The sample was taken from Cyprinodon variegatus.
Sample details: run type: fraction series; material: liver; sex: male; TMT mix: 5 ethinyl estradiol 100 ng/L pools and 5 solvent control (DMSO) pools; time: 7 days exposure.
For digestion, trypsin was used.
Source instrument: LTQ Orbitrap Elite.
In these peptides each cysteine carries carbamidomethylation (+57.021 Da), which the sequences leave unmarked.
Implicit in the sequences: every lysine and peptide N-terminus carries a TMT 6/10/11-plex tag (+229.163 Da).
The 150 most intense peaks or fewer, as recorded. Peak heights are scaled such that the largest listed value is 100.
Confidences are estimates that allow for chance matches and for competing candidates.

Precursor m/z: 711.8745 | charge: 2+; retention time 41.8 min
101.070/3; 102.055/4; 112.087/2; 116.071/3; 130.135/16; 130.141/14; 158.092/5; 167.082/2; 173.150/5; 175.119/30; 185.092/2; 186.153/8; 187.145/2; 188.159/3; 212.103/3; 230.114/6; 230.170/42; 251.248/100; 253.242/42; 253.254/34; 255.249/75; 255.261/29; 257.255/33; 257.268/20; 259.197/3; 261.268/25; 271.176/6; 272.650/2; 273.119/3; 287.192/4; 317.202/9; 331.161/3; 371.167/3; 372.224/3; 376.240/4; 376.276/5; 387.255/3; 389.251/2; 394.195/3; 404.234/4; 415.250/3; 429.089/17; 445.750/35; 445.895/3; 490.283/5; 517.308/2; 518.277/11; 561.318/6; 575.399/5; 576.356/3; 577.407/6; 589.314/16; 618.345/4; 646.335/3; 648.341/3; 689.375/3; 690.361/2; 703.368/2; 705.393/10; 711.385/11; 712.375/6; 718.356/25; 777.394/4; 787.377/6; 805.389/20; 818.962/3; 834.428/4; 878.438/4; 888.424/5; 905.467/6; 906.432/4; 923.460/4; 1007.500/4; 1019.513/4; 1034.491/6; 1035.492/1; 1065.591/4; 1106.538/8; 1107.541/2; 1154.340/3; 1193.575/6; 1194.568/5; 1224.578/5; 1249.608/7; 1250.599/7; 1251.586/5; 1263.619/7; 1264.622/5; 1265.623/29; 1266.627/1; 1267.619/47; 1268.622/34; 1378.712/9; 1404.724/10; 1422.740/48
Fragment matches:
* 101.070 = imm(Q)
* 102.055 = imm(E)
* 112.087 = imm(R-NH3)
* 130.135 = tag reporter
* 130.141 = tag reporter
* 158.092 = y1-NH3
* 175.119 = y1
* 230.170 = cleaved tag
* 271.176 = y2-NH3
* 273.119 = int SNA
* 317.202 = b1
* 331.161 = int TQT
* 372.224 = y3-NH3
* 376.240 = a2
* 389.251 = y3
* 404.234 = b2
* 490.283 = a3
* 517.308 = y4
* 518.277 = b3
* 561.318 = a4
* 589.314 = b4
* 690.361 = a5
* 703.368 = precursor-NH3²⁺
* 705.393 = y6
* 718.356 = b5
* 777.394 = a6
* 787.377 = b6-H2O
* 805.389 = b6
* 834.428 = y7
* 878.438 = a7
* 888.424 = b7-H2O
* 905.467 = y8
* 906.432 = b7
* 1019.513 = y9
* 1034.491 = b8
* 1035.492 = b8 isotope
* 1106.538 = y10
* 1107.541 = y10 isotope
* 1422.740 = precursor
Possible identities: {"SSNAESTQTIR": "very strong"}
Molecular formula: C54[13C]4H100N17[15N]O23; Theoretical neutral mass: 1421.7313 Da; Precursor error: +2.2 ppm; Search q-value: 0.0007; Source protein: chymotrypsin (A0A3Q2C965); Protein positions: 92-102; Taxon: Cyprinodon variegatus; Precursor neutral mass: 1421.734 Da